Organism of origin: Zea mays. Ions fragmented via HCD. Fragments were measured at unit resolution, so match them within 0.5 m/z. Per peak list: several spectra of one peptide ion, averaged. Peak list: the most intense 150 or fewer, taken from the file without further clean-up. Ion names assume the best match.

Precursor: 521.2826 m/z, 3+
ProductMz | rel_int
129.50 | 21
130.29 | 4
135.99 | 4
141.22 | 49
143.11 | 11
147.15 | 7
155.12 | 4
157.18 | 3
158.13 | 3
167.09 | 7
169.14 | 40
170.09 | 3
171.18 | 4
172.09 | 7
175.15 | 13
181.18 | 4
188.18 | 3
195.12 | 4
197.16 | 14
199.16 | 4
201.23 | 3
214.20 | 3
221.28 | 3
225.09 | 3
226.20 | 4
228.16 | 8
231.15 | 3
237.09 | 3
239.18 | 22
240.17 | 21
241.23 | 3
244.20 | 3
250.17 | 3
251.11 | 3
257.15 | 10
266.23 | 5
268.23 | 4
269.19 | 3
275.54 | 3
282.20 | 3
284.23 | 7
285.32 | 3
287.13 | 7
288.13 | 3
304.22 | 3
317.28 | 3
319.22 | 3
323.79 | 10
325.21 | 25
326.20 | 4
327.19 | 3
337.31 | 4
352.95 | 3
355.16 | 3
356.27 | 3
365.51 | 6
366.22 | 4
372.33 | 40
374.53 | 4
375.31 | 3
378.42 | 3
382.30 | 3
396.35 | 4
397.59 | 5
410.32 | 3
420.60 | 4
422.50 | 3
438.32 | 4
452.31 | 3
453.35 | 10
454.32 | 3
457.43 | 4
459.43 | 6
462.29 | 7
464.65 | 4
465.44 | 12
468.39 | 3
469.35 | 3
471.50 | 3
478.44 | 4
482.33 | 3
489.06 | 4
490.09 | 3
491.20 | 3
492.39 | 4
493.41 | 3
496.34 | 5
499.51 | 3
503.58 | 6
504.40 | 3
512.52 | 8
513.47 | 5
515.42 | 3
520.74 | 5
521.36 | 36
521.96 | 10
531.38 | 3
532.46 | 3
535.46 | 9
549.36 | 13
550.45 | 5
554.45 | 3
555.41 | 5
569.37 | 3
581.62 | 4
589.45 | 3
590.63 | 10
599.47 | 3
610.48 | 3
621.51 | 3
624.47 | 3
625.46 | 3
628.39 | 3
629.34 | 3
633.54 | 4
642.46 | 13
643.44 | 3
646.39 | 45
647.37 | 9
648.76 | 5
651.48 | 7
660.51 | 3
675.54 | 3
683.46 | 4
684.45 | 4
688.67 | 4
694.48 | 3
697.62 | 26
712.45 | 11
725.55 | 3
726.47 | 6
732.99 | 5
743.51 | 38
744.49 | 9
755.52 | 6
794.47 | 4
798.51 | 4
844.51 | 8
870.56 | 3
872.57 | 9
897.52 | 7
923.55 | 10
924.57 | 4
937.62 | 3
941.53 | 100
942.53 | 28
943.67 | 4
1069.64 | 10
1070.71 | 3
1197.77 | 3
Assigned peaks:
- 941.53: y9
- 141.22: a2
- 646.39: y6
- 169.14: b2
- 372.33: y7(2+)
- 743.51: y7
- 942.53: y9 isotope
- 697.62: y13(2+)
- 175.15: y1
- 549.36: y5
- 465.44: y13(3+) or a5
- 323.79: y6(2+)
- 923.55: y9-H2O
- 1069.64: y10
- 744.49: y7 isotope
- 535.46: y10(2+)
- 647.37: y6 isotope
- 844.51: y8
- 462.29: y4
- 266.23: b3
- 550.45: y5 isotope
- 924.57: y9-H2O isotope
- 1070.71: y10 isotope
- 1197.77: y11
- 304.22: y2
Call: PAPVQKPTPPSSAER
Match probability: 99%
Other possibilities: -
PTMs: none
Formula: C68H112N20O22
Explained intensity: 43%
Bonds covered: 12 of 14